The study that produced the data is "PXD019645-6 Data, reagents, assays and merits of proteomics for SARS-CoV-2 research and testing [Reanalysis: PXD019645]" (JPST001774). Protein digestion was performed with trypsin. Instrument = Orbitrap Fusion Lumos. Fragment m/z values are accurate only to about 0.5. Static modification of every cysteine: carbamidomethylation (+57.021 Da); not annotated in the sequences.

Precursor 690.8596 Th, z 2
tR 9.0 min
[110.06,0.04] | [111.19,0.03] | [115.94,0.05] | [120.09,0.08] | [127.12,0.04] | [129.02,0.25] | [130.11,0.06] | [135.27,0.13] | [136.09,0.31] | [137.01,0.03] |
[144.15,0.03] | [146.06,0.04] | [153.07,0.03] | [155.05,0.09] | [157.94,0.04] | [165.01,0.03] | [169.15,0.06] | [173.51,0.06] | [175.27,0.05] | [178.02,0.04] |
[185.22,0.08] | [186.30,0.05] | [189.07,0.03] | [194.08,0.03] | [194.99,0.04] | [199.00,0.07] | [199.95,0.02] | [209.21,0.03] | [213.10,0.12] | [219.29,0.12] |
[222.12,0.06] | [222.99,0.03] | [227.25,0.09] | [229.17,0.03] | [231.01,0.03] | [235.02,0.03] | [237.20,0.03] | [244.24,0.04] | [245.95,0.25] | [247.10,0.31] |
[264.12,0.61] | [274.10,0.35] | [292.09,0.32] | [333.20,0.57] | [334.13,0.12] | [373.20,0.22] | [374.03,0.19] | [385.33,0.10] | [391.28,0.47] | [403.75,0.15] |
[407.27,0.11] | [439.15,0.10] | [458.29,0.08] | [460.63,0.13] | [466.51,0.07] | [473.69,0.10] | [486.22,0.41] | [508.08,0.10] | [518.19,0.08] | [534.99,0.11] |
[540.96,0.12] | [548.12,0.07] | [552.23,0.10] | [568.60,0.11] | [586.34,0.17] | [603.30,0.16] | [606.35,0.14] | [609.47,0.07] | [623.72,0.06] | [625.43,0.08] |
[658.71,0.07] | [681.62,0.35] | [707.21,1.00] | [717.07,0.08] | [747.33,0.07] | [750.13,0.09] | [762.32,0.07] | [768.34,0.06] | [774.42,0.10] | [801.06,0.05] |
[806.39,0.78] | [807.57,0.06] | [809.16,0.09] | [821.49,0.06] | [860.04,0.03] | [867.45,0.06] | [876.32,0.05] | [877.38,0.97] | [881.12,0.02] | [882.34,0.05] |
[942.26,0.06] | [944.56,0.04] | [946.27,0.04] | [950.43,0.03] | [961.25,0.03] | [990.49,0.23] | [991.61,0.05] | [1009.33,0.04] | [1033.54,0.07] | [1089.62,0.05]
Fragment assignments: imm(Y) 136.09, a2 264.12, b2-H2O 274.10, b2 292.09, y3 333.20, b3-H2O 373.20, b3 391.28, y8(2+) 403.75, y9(2+) 439.15, b4-H2O 486.22, y5-NH3 518.19, y6 606.35, precursor-H2O(2+) 681.62, y7 707.21, y8 806.39, y8 M+1 807.57, y9 877.38, y10 990.49, y10 M+1 991.61, y11 1089.62
Ranked matches:
#1 QYVLAVTASDGTR (99%)
PTMs: none | Elemental formula: C59H97N17O21 | Calculated mass: 1379.7045 Da | Error: +0.1 ppm | Share of listed intensity explained: 55% | Cleavages seen: 7 of 12 | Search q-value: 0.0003 | Precursor neutral mass: 1379.705 Da